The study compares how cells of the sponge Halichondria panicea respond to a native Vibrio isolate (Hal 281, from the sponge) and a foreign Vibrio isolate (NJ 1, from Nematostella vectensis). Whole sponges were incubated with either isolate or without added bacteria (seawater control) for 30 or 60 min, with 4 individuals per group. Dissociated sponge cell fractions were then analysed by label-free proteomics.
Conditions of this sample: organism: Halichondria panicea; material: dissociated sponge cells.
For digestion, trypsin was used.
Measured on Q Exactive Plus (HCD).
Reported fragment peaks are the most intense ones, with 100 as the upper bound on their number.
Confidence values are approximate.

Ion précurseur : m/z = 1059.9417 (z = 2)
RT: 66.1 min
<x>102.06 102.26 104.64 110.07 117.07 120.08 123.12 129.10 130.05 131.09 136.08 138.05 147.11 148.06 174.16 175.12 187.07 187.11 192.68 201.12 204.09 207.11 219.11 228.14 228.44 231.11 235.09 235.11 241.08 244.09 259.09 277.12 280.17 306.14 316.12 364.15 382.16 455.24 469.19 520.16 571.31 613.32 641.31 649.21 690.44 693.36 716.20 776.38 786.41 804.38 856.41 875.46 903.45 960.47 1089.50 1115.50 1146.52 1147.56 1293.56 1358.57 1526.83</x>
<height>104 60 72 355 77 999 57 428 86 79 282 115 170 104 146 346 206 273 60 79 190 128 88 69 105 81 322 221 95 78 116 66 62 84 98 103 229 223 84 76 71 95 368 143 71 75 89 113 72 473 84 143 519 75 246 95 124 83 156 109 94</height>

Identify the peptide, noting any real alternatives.
- AFVHWYVGEGM[Oxidation]EEGEFSE - secure, 99%

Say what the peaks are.
102.06 -> E immonium, 110.07 -> H immonium, 120.08 -> F immonium, 130.05 -> y1-H2O+, 136.08 -> Y immonium, 148.06 -> y1+, 187.07 -> internal-GE, 207.11 -> internal-FS-CO, 219.11 -> b2+, 235.09 -> y2+, 235.11 -> internal-FS, 241.08 -> internal-EE-H2O, 244.09 -> internal-GEG, 259.09 -> internal-EE, 277.12 -> internal-EF, 364.15 -> y3-H2O+, 382.16 -> y3+, 455.24 -> b4+, 613.32 -> a5+, 641.31 -> b5+, 804.38 -> b6+, 903.45 -> b7+, 960.47 -> b8+, 1089.50 -> b9+, 1146.52 -> b10+, 1293.56 -> b11+

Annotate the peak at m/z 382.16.
m/z 382.16 corresponds to y3+, i.e. the last 3 residues (FSE), charge 1+.

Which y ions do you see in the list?
y1, y2 and y3.

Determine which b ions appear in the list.
b2, b4, b5, b6, b7, b8, b9, b10 and b11.

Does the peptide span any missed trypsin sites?
No site was missed.